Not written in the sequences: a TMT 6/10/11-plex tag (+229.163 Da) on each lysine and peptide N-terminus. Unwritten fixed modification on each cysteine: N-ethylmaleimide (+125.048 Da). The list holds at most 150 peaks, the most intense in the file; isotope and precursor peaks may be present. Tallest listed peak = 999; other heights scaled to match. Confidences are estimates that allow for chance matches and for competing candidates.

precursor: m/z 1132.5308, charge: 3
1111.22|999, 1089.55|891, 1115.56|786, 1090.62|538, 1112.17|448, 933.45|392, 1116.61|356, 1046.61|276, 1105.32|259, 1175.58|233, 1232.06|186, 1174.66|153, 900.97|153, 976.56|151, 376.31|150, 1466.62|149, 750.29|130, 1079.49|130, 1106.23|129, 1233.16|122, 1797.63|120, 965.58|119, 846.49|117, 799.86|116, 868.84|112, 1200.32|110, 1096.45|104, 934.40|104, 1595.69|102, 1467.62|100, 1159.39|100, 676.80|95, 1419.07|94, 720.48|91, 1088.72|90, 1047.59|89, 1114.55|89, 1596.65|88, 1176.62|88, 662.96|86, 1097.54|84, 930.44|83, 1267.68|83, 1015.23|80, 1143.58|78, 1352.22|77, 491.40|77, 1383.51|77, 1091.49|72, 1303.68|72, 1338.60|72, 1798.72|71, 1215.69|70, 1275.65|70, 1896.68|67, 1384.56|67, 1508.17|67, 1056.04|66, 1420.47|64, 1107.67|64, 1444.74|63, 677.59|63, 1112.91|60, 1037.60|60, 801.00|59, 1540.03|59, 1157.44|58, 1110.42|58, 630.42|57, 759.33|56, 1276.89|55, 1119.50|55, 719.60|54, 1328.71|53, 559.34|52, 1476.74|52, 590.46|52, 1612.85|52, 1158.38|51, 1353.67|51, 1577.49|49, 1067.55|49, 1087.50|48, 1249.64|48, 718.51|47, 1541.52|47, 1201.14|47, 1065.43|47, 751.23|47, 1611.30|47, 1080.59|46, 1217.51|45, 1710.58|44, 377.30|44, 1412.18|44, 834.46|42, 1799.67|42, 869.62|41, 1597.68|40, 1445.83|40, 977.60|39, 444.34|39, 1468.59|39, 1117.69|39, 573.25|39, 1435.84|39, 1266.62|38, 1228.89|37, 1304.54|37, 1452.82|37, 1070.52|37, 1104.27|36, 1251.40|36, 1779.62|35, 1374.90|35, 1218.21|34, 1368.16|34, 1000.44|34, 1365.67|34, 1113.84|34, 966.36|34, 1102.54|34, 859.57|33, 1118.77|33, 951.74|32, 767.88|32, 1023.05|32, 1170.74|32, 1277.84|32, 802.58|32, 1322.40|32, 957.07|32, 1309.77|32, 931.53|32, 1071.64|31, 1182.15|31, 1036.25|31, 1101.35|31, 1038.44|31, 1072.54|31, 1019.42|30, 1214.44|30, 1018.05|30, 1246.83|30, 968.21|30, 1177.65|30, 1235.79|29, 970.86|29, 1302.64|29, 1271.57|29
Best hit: VDEFPLCGHM[Oxidation]VSDEYEQLSSEALEAAR (0.99)
Theoretical neutral mass: 3394.5536 Da; Bond coverage: 20 of 26
Explained peaks:
- y5, 559.34
- y6, 630.42
- y7, 759.33
- y8, 846.49
- y9, 933.45
- y10, 1046.61
- y11, 1174.66
- y12, 1303.68
- y14, 1595.69
- y20++, 1119.50
- y23++, 1338.60
- y24++, 1412.18
- y25++, 1476.74
- b2, 444.34
- b3, 573.25
- b4, 720.48
- b6, 930.44
- b8, 1215.69
- b9++, 676.80
- b10++, 750.29
- b11++, 799.86
- b13++, 900.97
- b14++, 965.58
- b17++, 1175.58
- b18++, 1232.06
- b19++, 1275.65
- b22++, 1419.07
- b26++, 1611.30
- b16++ or y20-NH3++, 1111.22
- y13 or b23-H2O++, 1466.62
- b6 isotope, 931.53
- y9 isotope, 934.40
- y10 isotope, 1047.59
- y12 isotope, 1304.54
- y14 isotope, 1596.65

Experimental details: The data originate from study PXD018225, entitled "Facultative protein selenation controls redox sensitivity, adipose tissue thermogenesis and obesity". Sample origin: Mus musculus. Protease used: trypsin. Instrument: LTQ Orbitrap Velos, CID. MS2 resolution: low (0.5 m/z tolerance).